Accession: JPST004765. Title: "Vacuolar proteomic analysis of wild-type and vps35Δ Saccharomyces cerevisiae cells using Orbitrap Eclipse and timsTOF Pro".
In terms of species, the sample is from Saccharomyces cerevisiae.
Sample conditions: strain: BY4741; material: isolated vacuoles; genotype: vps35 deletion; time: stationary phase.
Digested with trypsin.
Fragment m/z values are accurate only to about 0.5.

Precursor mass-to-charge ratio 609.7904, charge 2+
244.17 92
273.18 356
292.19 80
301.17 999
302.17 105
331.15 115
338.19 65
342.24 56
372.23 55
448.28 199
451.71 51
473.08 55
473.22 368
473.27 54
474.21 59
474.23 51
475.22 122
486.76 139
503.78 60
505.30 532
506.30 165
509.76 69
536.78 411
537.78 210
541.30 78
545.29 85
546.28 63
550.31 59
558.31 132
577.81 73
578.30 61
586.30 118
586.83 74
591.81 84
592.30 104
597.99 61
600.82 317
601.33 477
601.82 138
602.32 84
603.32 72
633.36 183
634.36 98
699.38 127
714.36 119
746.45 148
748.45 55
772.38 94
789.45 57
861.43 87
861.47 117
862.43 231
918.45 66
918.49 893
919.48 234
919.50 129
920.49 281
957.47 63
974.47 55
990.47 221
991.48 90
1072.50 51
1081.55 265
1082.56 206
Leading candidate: HYGDLQGK[Carboxymethyl]DK (75%)
Observed mass: 1217.566 Da
Ions assigned: 448.28: y3+ | 505.30: y4+ | 633.36: y5+ | 746.45: y6+ | 861.47: y7+ | 918.49: y8+ | 1081.55: y9+ | 541.30: y9++ | 301.17: b2+ | 473.22: b4+ | 586.30: b5+ | 714.36: b6+ | 957.47: b8+ | 1072.50: b9+ | 536.78: b9++ | 244.17: y2-H2O+ | 273.18: a2+ | 558.31: a5+ | 600.82: parent-H2O++ | 506.30: y4+ iso1 | 634.36: y5+ iso1 | 919.48: y8+ iso1 | 1082.56: y9+ iso1